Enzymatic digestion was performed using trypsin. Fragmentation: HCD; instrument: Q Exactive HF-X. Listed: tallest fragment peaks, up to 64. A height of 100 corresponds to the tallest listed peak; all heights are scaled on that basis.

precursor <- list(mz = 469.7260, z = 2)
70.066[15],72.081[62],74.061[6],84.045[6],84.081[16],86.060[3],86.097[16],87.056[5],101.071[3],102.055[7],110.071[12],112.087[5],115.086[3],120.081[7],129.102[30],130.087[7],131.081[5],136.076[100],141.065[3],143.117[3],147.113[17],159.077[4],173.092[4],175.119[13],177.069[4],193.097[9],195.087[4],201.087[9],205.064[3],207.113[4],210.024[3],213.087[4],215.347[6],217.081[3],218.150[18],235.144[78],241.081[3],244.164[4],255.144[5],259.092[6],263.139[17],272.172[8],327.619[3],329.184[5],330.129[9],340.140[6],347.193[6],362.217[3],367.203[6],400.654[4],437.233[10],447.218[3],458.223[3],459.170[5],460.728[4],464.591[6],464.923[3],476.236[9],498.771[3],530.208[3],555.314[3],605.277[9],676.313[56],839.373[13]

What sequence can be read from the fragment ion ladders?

The precursor ion (m/z 469.7260, charge 2+) has a neutral mass of 937.437 Da.

y ions read from the C-terminal end; the starting point is water plus a proton (19.018):
y1 147.113: +128.095 = K
y2 218.150: +71.037 = A
y3 347.193: +129.043 = E
y4 476.236: +129.043 = E
y5 605.277: +129.041 = E
y6 676.313: +71.036 = A
y7 839.373: +163.060 = Y
Gap from the last y ion to MH+: 99.07 = V

The matched peptide is VYAEEEAK, calculated mass 937.439 Da.

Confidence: near certain
Annotated peaks: 72.081 is immonium V | 84.045 is immonium E-H2O | 84.081 is immonium K-NH3 | 102.055 is immonium E | 129.102 is y1-H2O | 130.087 is y1-NH3 | 136.076 is immonium Y | 147.113 is y1 | 173.092 is internal AE-CO | 201.087 is internal AE | 218.150 is y2 | 235.144 is a2 | 241.081 is internal EE-H2O | 259.092 is internal EE | 263.139 is b2 | 329.184 is y3-H2O | 330.129 is internal AEE | 347.193 is y3 | 458.223 is y4-H2O | 459.170 is internal AEEE | 476.236 is y4 | 605.277 is y5 | 676.313 is y6 | 839.373 is y7